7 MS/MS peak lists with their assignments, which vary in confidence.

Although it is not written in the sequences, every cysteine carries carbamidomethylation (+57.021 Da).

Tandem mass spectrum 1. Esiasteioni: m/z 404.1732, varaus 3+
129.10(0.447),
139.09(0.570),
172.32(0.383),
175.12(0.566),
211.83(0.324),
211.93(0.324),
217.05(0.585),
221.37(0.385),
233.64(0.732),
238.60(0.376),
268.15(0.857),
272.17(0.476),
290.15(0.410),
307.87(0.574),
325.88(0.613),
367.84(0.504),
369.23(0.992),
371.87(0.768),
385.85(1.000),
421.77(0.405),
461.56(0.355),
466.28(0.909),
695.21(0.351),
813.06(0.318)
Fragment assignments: no ion series assigned
Suggested sequence: unidentified

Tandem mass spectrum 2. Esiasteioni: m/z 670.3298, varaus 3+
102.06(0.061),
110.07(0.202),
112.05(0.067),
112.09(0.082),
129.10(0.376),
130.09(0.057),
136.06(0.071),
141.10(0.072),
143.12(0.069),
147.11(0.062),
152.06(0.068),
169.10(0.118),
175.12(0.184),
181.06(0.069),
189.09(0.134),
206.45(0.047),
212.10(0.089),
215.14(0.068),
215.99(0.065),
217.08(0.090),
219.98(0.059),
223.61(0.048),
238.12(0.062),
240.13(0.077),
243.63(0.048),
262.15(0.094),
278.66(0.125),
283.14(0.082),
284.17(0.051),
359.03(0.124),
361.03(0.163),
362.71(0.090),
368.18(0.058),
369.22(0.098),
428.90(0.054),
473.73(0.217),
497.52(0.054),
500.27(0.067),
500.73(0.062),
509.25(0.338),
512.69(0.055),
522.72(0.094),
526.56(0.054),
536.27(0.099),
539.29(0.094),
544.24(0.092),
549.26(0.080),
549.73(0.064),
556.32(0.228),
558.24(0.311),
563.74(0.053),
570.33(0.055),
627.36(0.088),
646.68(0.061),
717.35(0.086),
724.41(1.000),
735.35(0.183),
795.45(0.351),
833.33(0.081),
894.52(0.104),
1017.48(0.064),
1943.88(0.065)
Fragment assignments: 175.12 y_1 +R; 556.32 y_5; 278.66 y_5++; 627.36 y_6 +A; 724.41 y_7 +P; 362.71 y_7++; 795.45 y_8 +A; 894.52 y_9 +V; 833.33 b_7; 522.72 b_9++ +PN; 558.24 b_10++ +A; 539.29 y_5-NH3; 240.13 b_3-H3PO4; 735.35 b_7-H3PO4; 368.18 b_7-H3PO4++; 473.73 b_9-H3PO4++; 1017.48 b_10-H3PO4; 509.25 b_10-H3PO4++; 143.12 a_2; 141.10 int(AP-CO); 169.10 int(AP); 212.10 int(PN); 283.14 int(PNA); 110.07 imm(H); 112.09 imm(R-NH3)
Suggested sequence: GLS(ph)HRSDPNAVAPAPQGVR
Assignment confidence: 75%
Alternative assignments: GLSHRS(ph)DPNAVAPAPQGVR (prob. 20%)
These differ only in where the modification sits.
Source protein: Proline/serine-rich coiled-coil protein 1 (PSRC1, Q6PGN9)

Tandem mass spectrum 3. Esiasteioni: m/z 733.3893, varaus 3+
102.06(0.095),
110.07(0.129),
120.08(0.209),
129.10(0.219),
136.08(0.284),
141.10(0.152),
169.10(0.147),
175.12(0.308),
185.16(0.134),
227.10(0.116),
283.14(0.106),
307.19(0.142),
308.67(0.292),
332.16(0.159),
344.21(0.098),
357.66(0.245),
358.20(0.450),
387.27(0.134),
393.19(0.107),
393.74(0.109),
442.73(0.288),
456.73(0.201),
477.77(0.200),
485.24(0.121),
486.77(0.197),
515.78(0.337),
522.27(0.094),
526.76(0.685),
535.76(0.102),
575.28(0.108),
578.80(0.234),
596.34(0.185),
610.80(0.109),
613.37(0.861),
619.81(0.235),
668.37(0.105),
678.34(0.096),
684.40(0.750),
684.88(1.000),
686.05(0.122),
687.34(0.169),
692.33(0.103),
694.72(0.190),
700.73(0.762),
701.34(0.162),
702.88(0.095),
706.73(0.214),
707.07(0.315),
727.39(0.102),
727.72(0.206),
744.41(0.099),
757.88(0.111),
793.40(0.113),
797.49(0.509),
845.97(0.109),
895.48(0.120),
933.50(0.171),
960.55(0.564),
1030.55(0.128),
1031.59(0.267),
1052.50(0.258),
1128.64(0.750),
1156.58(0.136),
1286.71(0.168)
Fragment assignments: 175.12 y_1 +R; 387.27 y_3 +VL; 613.37 y_5 +PE; 307.19 y_5++; 684.40 y_6 +A; 797.49 y_7 +L; 960.55 y_8 +Y; 1031.59 y_9 +A; 1128.64 y_10 +P; 1286.71 y_12 +GT; 357.66 b_5++; 456.73 b_7++ +VV; 485.24 b_8++ +G; 535.76 b_9++ +T; 619.81 b_11++ +PA; 701.34 b_12++ +Y; 757.88 b_13++ +L; 793.40 b_14++ +A; 596.34 y_5-NH3; 684.88 y_13-NH3++; 308.67 b_5-H3PO4++; 358.20 b_6-H3PO4++; 1052.50 b_9-H2O; 486.77 b_9-H3PO4++; 526.76 b_9-H2O++; 575.28 b_10-H2O++; 610.80 b_11-H2O++; 692.33 b_12-H2O++; 744.41 b_14-H3PO4++; 700.73 parent-H3PO4+++; 727.39 parent-H2O+++; 727.72 parent-NH3+++; 141.10 int(PA-CO); 169.10 int(PA); 227.10 int(PE); 332.16 int(PAY); 102.06 imm(E); 120.08 imm(F); 136.08 imm(Y)
Suggested sequence: SFRRS(ph)VVGTPAYLAPEVLR
Assignment confidence: 55%
Alternative assignments: S(ph)FRRSVVGTPAYLAPEVLR (prob. 45%)
These differ only in where the modification sits.

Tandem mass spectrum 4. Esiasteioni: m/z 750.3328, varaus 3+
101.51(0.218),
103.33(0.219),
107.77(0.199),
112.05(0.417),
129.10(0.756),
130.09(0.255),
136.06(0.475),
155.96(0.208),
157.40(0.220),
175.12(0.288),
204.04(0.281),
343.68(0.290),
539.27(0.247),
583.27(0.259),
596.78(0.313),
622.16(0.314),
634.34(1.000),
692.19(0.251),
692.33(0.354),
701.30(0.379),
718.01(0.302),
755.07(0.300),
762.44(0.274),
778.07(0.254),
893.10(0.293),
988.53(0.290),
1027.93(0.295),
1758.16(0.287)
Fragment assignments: no ion series assigned
Suggested sequence: none found

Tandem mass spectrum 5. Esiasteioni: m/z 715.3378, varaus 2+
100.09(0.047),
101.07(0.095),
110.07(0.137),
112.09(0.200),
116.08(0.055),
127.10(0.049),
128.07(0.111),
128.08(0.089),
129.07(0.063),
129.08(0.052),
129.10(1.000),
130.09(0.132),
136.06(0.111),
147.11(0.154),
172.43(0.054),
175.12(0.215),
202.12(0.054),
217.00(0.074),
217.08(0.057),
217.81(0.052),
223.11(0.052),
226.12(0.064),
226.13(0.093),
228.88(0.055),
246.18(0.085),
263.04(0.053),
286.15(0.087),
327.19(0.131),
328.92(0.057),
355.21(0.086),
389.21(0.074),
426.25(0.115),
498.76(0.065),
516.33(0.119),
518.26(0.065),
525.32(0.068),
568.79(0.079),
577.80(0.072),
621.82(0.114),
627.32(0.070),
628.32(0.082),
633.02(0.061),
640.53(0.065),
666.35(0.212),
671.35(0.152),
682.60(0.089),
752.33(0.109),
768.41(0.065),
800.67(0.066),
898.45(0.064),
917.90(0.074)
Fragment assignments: no ion series assigned
Suggested sequence: no peptide assigned

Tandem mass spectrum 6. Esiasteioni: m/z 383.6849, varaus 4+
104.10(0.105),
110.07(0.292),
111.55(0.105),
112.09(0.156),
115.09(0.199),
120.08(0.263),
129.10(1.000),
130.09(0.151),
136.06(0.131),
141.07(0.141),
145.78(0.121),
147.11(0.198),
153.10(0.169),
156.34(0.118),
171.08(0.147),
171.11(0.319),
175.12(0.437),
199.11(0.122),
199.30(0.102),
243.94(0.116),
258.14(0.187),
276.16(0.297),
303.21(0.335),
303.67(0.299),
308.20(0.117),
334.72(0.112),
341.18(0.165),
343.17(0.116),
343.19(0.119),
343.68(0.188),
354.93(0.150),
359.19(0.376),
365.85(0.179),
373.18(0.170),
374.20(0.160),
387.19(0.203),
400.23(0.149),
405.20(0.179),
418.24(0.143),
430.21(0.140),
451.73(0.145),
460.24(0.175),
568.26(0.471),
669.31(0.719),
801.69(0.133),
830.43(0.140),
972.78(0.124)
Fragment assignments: no ion series assigned
Suggested sequence: unidentified

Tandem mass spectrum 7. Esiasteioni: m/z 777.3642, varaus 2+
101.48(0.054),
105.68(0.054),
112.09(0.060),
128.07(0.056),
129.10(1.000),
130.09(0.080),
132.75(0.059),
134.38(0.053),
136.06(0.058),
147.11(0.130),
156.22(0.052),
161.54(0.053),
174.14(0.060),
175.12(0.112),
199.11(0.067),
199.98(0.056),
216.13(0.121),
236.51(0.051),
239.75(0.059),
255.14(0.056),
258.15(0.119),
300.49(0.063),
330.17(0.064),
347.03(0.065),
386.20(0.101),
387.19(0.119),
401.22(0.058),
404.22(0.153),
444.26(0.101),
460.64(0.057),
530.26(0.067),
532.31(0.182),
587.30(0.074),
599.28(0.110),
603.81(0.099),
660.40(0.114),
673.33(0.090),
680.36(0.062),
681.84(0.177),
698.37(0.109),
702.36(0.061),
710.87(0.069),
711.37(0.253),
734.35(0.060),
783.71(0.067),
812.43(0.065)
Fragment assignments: no ion series assigned
Suggested sequence: not identified

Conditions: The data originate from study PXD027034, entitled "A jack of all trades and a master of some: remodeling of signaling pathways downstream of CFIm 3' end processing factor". The sample under study is from Homo sapiens. Data acquired on Q Exactive HF.